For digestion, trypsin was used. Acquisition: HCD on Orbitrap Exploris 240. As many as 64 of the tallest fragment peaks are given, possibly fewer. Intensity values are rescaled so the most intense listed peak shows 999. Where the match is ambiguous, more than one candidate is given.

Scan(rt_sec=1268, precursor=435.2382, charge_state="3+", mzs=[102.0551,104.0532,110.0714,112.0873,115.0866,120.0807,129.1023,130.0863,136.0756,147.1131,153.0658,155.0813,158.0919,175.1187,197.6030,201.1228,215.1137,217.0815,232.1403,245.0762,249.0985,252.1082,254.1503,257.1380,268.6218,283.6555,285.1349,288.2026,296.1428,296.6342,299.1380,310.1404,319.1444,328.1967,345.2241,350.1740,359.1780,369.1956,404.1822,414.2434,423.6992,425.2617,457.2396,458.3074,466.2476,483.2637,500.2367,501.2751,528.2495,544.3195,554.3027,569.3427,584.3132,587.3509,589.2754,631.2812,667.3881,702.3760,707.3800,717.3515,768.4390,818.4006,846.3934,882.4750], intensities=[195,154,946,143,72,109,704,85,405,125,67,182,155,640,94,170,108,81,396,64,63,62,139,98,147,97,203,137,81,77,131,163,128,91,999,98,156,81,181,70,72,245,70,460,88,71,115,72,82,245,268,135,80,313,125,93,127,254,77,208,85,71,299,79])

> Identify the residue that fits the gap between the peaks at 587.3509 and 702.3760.
The difference is 115.0251, which corresponds to aspartate (D), residue mass 115.0269.

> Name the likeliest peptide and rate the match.
1. RKESTDEILGR, probability 0.99

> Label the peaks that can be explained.
102.0551 = imm. E; 112.0873 = imm. R-NH3; 158.0919 = y1-NH3; 175.1187 = y1; 215.1137 = y2-NH3; 232.1403 = y2; 328.1967 = y3-NH3; 345.2241 = y3; 350.1740 = b6-H2O++; 359.1780 = b6++; 414.2434 = b3; 423.6992 = b7++; 458.3074 = y4; 483.2637 = b4-H2O; 501.2751 = b4; 569.3427 = y5-H2O; 584.3132 = b5-H2O; 587.3509 = y5; 702.3760 = y6; 717.3515 = b6; 818.4006 = a7; 846.3934 = b7

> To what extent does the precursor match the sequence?
Against the calculated m/z of 435.2370, the error is +2.8 ppm.